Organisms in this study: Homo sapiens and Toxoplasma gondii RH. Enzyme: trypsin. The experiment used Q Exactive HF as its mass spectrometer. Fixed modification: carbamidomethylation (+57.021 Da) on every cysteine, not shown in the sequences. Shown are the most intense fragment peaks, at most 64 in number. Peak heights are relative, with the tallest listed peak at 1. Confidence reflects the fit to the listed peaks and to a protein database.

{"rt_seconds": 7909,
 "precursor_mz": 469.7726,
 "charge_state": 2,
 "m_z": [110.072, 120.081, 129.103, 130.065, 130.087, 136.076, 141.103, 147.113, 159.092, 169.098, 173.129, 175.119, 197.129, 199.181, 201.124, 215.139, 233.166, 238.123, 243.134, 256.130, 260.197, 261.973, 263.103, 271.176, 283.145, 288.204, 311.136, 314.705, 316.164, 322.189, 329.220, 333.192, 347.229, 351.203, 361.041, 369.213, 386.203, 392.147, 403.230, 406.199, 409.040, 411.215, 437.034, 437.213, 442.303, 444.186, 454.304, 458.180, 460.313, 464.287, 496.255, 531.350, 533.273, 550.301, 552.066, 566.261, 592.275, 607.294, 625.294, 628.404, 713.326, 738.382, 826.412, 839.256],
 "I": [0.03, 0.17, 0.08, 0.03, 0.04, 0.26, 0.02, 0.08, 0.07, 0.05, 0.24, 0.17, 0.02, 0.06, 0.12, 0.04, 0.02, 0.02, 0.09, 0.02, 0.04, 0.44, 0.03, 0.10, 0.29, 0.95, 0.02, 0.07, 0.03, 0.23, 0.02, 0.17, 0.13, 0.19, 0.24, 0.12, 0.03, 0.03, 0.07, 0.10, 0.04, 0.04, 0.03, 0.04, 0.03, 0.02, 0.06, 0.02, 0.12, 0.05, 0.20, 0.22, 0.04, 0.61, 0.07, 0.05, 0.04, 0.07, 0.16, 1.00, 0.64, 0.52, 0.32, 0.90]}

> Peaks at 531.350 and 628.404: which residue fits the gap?
The difference is 97.054, which corresponds to proline (P), residue mass 97.053.

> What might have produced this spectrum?
YFPALSLK
Match probability: 99%
Close rivals: nothing close

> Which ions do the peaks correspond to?
m/z 628.404: y6
m/z 283.145: a2
m/z 136.076: immonium Y
m/z 531.350: y5
m/z 120.081: immonium F
m/z 347.229: y3
m/z 460.313: y4
m/z 369.213: PALS internal
m/z 147.113: y1
m/z 129.103: y1-H2O
m/z 314.705: y6 2+
m/z 260.197: y2
m/z 130.087: y1-NH3
m/z 442.303: y4-H2O
m/z 316.164: FPA internal
m/z 311.136: b2
m/z 329.220: y3-H2O

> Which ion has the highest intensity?
m/z 628.404: y6, the last 6 residues (PALSLK), charge 1+.